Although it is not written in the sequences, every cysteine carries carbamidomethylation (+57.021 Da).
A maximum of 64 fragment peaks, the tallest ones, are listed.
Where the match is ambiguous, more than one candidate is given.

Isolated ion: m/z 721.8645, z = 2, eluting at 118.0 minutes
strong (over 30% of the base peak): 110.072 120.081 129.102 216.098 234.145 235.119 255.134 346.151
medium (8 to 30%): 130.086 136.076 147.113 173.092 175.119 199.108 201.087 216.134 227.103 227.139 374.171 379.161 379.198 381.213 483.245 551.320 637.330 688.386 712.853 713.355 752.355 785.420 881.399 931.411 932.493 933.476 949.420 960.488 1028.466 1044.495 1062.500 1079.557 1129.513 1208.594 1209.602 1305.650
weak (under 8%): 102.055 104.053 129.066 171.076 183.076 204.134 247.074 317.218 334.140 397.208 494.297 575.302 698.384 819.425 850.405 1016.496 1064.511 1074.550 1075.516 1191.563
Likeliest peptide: HPEFFSFGLFSK
Est. probability: 0.90
Runners-up: none found
Modified residues: none; Mass error: +7.9 ppm; Observed mass: 1441.714 Da; Stretches of unproven order: none
Peak identities:
- y1+, 147.11
- y2+, 234.15
- y3+, 381.21
- y4+, 494.30
- y5+, 551.32
- y6+, 698.38
- y7+, 785.42
- y8+, 932.49
- y9+, 1079.56
- y10+, 1208.59
- y11+, 1305.65
- b2+, 235.12
- b8+, 949.42
- b9+, 1062.50
- y1-H2O+, 129.10
- y1-NH3+, 130.09
- y2-H2O+, 216.13
- b3-H2O+, 346.15
- b8-H2O+, 931.41
- b9-H2O+, 1044.50
- b10-H2O+, 1191.56
- prec-H2O++, 712.85
- int PE-CO, 199.11
- int PE, 227.10
- int PEF, 374.17
- imm. E, 102.06
- imm. H, 110.07
- imm. F, 120.08
- prec-H2O++ isotope, 713.36
- y10+ isotope, 1209.60

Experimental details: The sample was prepared from Dicentrarchus labrax. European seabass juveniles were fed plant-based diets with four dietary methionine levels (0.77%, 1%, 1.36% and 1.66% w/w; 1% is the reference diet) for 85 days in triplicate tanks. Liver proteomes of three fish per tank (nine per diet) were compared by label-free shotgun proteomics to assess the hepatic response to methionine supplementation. Sample details: material: liver; time: 85 days of feeding. The digestion used trypsin. These spectra were measured on Q Exactive.